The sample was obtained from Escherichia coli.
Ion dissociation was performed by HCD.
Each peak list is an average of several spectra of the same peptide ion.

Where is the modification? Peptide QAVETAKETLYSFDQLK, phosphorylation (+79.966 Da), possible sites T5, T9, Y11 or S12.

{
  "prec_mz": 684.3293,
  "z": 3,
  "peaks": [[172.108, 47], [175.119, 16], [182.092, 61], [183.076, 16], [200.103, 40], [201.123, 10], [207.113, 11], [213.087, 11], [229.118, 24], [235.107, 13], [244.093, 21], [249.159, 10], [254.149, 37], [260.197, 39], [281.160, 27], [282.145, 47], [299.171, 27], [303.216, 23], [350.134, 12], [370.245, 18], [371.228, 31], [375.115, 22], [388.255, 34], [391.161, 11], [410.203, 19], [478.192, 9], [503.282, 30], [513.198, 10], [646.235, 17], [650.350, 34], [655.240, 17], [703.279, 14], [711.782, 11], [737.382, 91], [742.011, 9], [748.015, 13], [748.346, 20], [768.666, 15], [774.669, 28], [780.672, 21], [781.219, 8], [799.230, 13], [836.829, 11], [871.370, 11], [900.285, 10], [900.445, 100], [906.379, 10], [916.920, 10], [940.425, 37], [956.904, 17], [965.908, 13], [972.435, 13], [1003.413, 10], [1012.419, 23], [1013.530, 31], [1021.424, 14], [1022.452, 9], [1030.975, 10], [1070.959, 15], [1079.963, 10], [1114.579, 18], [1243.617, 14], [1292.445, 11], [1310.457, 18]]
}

Localization to T5 is in line with y9 at 1114.579 and y10 at 1243.617; localization to T9 is not. The fragment evidence, y7 at 900.445, y8 at 1013.530 and y9 at 1114.579, agrees with T5 but not with Y11. T5 fits y6 at 737.382, y7 at 900.445 and y8 at 1013.530; the alternative, S12, fails to. The position is T5, as in QAVET[Phospho]AKETLYSFDQLK.

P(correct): 98%
Peak labels:
ion	m/z
y2	260.197
y3	388.255
y4	503.282
y5	650.350
y6	737.382
y7	900.445
y8	1013.530
y9	1114.579
y10	1243.617
b2	200.103
b3	299.171
y3-18	370.245
y3-17	371.228
b2-18	182.092
b2-17	183.076
b3-18	281.160
b3-17	282.145
b4-18	410.203
b9-17	1021.424
a2	172.108
int VE-28	201.123
int SF-28	207.113
int VE	229.118
int SF	235.107
int DQ	244.093
int SFD	350.134
int FDQ	391.161
int SFDQ	478.192
int YSFD	513.198